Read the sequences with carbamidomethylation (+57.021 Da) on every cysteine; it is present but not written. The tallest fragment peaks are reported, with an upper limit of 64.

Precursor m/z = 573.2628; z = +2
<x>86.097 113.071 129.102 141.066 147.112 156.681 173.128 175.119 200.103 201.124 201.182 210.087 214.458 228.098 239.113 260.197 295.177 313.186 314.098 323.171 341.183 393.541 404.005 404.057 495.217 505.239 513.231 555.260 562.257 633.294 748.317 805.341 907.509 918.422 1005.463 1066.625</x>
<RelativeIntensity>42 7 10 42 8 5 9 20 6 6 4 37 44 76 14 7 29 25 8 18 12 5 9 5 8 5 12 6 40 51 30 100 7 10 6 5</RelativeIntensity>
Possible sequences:
1) (+26)-GGSLGDAGGASDR (confidence 0.90)
Modifications: an acetaldehyde adduct on the N-terminus; Monoisotopic mass: 1144.5109 Da; Matched intensity: 77%; Taxon: Saccharomyces cerevisiae; Measured neutral mass: 1144.511 Da
Labelled peaks: immonium L/I = 86.097 | a2 = 113.071 | b2 = 141.066 | internal SL-CO = 173.128 | y1 = 175.119 | a3 = 200.103 | internal SL = 201.124 | b3-H2O = 210.087 | b3 = 228.098 | a4 = 313.186 | b4-H2O = 323.171 | b4 = 341.183 | b6-H2O = 495.217 | y5 = 505.239 | b6 = 513.231 | y6 = 562.257 | y7 = 633.294 | y8 = 748.317 | y9 = 805.341 | y10 = 918.422 | y11 = 1005.463

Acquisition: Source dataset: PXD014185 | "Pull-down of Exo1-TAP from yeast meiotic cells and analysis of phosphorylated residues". The sample originates from Saccharomyces cerevisiae. TAP pull-down on IgG magnetic beads with benzonase, SDS-PAGE, Exo1-TAP band excised, in-gel trypsin/LysC digestion; nanoLC C18 91 min gradient, Q Exactive HF-X, top20 HCD DDA. Experimental condition: strain: VBD2070; material: meiotic cells; genotype: ndt80 deletion, Exo1-TAP, inducible CDC5; treatment: CDC5 induction; time: 8 h 15 min in meiosis (1 h 15 min after CDC5 induction); medium: sporulation medium; extract: Exo1-TAP pull-down, excised gel band. Digestion: trypsin. Instrument: Q Exactive HF-X, HCD.